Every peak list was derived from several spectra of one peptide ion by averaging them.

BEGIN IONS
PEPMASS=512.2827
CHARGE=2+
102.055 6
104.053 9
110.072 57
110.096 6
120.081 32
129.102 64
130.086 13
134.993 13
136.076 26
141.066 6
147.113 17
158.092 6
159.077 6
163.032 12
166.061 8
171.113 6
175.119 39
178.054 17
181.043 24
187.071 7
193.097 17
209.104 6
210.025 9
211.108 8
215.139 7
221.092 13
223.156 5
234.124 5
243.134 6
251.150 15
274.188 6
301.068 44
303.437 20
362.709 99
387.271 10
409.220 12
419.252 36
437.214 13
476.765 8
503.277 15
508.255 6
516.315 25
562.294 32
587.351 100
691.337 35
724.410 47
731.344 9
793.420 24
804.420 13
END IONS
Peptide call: ADIHAELVR
Confidence: secure
Elemental formula: C44H74N14O14
Theoretical neutral mass: 1022.5509 Da
Backbone bonds with an ion: 8 of 8
Source protein: Poly-beta-1,6-N-acetyl-D-glucosamine export protein (pgaA, P69434)
Residues whose order the peaks leave open: none
Ions assigned:
y5	587.351
y6++	362.709
Imm-H	110.072
y6	724.410
y1	175.119
y7++	419.252
y4	516.315
parent-H2O++	503.277
int IH	251.150
b4	437.214
a4	409.220
y3	387.271
y8++	476.765
b2	187.071
int EL-CO	215.139
int EL	243.134
Imm-E	102.055
y1-NH3	158.092
y2	274.188
int HA	209.104
a2	159.077
b5	508.255
int IH-CO	223.156

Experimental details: The biological material was derived from Escherichia coli. Fragmentation: HCD.